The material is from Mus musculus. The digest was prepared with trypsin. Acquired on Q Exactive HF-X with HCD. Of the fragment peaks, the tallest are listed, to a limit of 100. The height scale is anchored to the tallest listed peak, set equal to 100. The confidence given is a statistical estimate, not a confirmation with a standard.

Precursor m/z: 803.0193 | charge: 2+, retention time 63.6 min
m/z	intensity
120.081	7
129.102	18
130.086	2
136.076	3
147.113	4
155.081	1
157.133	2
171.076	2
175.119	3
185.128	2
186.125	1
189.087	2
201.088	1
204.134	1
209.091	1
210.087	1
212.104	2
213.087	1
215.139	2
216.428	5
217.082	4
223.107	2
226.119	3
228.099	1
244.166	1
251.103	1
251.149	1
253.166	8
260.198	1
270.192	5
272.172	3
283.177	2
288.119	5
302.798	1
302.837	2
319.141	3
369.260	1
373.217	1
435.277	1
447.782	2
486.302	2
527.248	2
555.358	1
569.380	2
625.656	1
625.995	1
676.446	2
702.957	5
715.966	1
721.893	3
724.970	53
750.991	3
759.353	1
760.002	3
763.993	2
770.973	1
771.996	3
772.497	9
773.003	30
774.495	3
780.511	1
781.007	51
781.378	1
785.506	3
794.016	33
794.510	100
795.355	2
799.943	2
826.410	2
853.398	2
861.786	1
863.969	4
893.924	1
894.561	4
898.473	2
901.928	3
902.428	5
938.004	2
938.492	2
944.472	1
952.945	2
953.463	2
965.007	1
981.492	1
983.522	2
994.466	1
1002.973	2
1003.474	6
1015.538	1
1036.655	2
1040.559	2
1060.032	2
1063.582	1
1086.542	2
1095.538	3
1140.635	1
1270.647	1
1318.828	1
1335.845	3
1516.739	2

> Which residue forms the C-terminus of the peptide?
Arginine, R.

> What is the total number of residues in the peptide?
Residue count: 14.

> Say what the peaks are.
m/z 175.119: y1
m/z 272.172: y2
m/z 373.217: y3
m/z 486.302: y4
m/z 1036.655: y9
m/z 1335.845: y12
m/z 270.192: b2
m/z 369.260: b3
m/z 569.380: b5
m/z 715.966: b13++
m/z 1318.828: y12-NH3
m/z 253.166: b2-NH3
m/z 794.016: parent-H2O++
m/z 794.510: parent-NH3++

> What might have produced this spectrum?
IRVTVPALLRLTPR (secure, 99%)